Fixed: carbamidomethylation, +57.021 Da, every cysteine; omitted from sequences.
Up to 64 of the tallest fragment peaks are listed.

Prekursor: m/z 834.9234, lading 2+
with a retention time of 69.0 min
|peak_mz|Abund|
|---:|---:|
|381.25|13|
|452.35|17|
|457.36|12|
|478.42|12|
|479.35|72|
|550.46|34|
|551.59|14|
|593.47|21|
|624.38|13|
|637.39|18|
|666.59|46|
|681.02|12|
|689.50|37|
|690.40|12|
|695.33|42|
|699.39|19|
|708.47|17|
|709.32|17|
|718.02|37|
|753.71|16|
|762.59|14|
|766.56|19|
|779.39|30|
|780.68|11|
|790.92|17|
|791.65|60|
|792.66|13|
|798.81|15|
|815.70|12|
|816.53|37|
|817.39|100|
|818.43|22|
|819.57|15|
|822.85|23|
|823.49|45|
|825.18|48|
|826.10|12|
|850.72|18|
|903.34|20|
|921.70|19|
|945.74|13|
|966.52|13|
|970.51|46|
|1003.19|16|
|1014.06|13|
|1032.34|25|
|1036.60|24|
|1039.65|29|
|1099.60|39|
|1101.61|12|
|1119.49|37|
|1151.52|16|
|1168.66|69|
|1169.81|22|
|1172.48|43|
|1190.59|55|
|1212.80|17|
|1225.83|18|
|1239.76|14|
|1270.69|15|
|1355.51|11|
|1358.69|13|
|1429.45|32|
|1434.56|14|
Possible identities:
1) EIDVLEFGESAPAASK[Label:13C(6)]	99%
Modified residues: a heavy SILAC label on K16
Calculated mass: 1667.8350 Da
Mass error: -1.6 ppm
Intensity explained: 27%
Backbone bonds with an ion: 9 of 15
Organism: Mus musculus
Precursor neutral mass: 1667.832 Da
Peak labels: 457.36 is b4; 479.35 is y5; 550.46 is y6 or y11++; 637.39 is y7; 699.39 is b6; 766.56 is y8; 823.49 is y9; 903.34 is b8; 970.51 is y10; 1099.60 is y11; 1101.61 is b10-H2O; 1119.49 is b10; 1190.59 is b11; 1358.69 is b13

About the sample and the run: Sampled organism(s): Mus musculus. Experimental condition: strain: TtT/GF; material: cultured cells; silac mix: vehicle (light) and SB431542 TGFβ receptor I inhibitor (heavy); fraction: fraction 2. Cleaved with trypsin. The instrument in this experiment was LTQ Orbitrap. Expect fragment mass errors of up to 0.5 m/z.